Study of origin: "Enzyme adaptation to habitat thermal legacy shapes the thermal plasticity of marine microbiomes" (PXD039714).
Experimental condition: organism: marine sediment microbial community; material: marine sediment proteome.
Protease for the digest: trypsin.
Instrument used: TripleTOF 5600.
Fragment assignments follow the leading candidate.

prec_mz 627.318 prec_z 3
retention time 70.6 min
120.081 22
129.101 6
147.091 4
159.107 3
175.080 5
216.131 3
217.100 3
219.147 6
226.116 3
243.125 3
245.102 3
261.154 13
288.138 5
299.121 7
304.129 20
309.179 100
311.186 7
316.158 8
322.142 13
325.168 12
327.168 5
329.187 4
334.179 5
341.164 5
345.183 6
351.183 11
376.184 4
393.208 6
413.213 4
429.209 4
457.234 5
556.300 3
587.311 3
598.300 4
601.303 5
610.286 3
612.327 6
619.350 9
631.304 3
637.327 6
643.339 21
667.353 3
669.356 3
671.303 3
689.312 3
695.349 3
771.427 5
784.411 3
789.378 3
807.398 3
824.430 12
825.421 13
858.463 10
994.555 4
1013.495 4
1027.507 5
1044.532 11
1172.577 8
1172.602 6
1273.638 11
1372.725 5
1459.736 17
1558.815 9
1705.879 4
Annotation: [(120.081, "immonium F"), (129.101, "y1-H2O"), (261.154, "y2"), (304.129, "b3-H2O"), (322.142, "b3"), (334.179, "internal SFV"), (376.184, "y3"), (429.209, "y4-H2O"), (637.327, "y13^2+"), (643.339, "y6"), (771.427, "y7"), (858.463, "y8"), (1027.507, "y10-NH3"), (1044.532, "y10"), (1172.602, "y12"), (1273.638, "y13"), (1372.725, "y14"), (1459.736, "y15"), (1558.815, "y16"), (1705.879, "y17")]
Ranking: {"SSFVSVTGAGESKPVADNK": 0.99}
PTMs: none
Formula: C80H130N22O30
Calculated monoisotopic mass: 1878.9323 Da
Bonds covered: 12 of 18
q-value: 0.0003
Neutral mass: 1878.932 Da